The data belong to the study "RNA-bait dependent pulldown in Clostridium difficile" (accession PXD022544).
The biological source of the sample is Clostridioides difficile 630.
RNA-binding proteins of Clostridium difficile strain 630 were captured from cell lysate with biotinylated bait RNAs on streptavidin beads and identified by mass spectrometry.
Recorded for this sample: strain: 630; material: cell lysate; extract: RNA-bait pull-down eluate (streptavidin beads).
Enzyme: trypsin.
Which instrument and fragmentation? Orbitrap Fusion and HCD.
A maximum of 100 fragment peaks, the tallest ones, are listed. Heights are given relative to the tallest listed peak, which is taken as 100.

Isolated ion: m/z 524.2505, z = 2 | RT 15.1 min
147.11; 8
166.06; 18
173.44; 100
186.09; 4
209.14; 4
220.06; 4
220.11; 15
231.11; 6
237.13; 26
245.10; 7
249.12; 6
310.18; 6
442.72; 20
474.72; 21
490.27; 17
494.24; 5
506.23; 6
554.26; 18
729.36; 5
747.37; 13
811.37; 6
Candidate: VHEQPM[+15.9949]YK
ID confidence: confident, 99%
Other possibilities: n/a
Formula: C46H70N12O14S
Monoisotopic mass: 1046.4855 Da
Share of listed intensity explained: 46%
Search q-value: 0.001
From protein: Glycosyltransferase (CD630_02400, Q18CX6)
Location: 146-153
Protein's organism: Clostridioides difficile
Precursor neutral mass: 1046.486 Da
Residues whose order the peaks leave open: E3-Q4, P5-M6
Annotation: y(1) at 147.11, a(2) at 209.14, b(2) at 237.13, y(2) at 310.18, y(7)-CH4SO++ at 442.72, y(7)++ at 474.72, y(4)-CH4SO at 490.27, b(4) at 494.24, y(4) at 554.26, y(6)-CH4SO at 747.37, y(6) at 811.37